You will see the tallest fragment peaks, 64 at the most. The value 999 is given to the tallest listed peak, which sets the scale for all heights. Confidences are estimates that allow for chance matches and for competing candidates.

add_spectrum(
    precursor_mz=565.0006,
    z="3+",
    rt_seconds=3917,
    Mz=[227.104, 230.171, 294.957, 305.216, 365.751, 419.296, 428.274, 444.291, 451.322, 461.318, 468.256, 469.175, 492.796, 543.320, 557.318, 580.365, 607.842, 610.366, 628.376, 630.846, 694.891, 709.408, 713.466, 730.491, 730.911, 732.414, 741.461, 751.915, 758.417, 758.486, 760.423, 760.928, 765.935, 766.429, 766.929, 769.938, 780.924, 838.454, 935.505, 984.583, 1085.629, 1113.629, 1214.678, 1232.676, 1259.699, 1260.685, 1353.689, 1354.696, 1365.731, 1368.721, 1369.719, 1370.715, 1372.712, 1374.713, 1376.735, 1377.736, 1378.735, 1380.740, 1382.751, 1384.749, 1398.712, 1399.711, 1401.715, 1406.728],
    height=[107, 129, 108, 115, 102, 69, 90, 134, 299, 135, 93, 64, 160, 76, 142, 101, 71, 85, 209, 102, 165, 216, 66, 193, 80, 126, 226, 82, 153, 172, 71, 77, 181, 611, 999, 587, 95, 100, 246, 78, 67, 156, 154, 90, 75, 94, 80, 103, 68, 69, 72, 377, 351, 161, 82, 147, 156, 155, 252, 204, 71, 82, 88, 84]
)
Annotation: y1 = 451.322, y2 = 580.365, y3 = 709.408, y4 = 838.454, y5 = 935.505, y5++ = 468.256, y8 = 1232.676, b1 = 461.318, b4 = 758.486, b5++ = 428.274, b6 = 984.583, b6++ = 492.796, b7 = 1113.629, b7++ = 557.318, y8-H2O++ = 607.842, b3-NH3 = 628.376, b4-NH3 = 741.461, a4 = 730.491, a7 = 1085.629, tag ion = 305.216
Matches: {"[+304.2071]-RPSLPEEEK[+304.2071]": "99%"}
Formula: C62[13C]14H127N15[15N]4O23 | Calculated monoisotopic mass: 1691.9703 Da | Error: +5.7 ppm | Share of listed intensity explained: 29% | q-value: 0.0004 | Source protein: Adhesion G protein-coupled receptor B1 (Adgrb1, Q3UHD1) | Location: 1255-1263 | Protein's organism: Mus musculus | Stretches of unproven order: P2-L4

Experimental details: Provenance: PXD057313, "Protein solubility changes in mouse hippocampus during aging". The sample originates from Mus musculus. Sample details: run type: fraction series; material: hippocampus; fraction: 34. enzyme=trypsin. Acquisition details: instrument Orbitrap Exploris 480, fragmentation HCD.